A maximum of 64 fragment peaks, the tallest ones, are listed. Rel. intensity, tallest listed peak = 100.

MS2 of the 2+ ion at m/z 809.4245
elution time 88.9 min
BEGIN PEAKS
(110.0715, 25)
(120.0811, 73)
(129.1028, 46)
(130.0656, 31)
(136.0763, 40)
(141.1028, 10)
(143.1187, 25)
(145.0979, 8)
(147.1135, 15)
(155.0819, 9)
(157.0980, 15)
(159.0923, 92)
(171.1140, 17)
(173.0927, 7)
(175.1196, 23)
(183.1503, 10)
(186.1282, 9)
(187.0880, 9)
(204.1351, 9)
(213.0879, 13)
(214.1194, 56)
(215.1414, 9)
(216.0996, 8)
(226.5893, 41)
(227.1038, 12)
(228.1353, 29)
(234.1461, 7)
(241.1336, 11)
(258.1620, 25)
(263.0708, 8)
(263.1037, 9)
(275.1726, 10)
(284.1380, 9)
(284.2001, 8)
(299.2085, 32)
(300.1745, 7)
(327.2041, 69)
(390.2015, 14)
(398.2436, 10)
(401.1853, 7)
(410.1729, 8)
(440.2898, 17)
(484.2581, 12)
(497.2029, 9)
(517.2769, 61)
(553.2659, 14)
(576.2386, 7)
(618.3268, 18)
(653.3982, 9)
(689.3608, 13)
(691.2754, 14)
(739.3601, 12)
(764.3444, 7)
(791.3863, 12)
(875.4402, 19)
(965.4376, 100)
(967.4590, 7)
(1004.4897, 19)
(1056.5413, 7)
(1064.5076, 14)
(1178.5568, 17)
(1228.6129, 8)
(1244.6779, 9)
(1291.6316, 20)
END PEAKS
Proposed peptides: {"(+43.01)-IGIINVPEWYDAGK": "90%"}
Formula: C75H112N18O22; Theoretical neutral mass: 1616.8199 Da; Mass error: +9.0 ppm; Explained intensity: 54%; Backbone bonds with an ion: 11 of 13; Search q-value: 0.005; Measured neutral mass: 1616.834 Da
Peak assignments:
- a1, 129.1028
- imm. Y, 136.0763
- int. GI-CO, 143.1187
- y1, 147.1135
- b1, 157.0980
- imm. W, 159.0923
- int. GI, 171.1140
- y2, 204.1351
- b2, 214.1194
- int. PE, 227.1038
- int. IN, 228.1353
- y3, 275.1726
- int. GII, 284.2001
- a3, 299.2085
- b3, 327.2041
- y4, 390.2015
- int. GIIN, 398.2436
- b4, 440.2898
- y5, 553.2659
- b6, 653.3982
- int. PEWYD, 691.2754
- y8, 965.4376
- y9, 1064.5076
- y10, 1178.5568
- y11, 1291.6316

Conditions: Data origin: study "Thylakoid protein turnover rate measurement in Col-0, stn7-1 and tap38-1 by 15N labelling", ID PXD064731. The sample is from Arabidopsis thaliana. The sample: strain: Col-0; genotype: wild type; treatment: 15N metabolic labelling. Digest: trypsin. How were the spectra acquired? On Orbitrap Exploris 240, using HCD.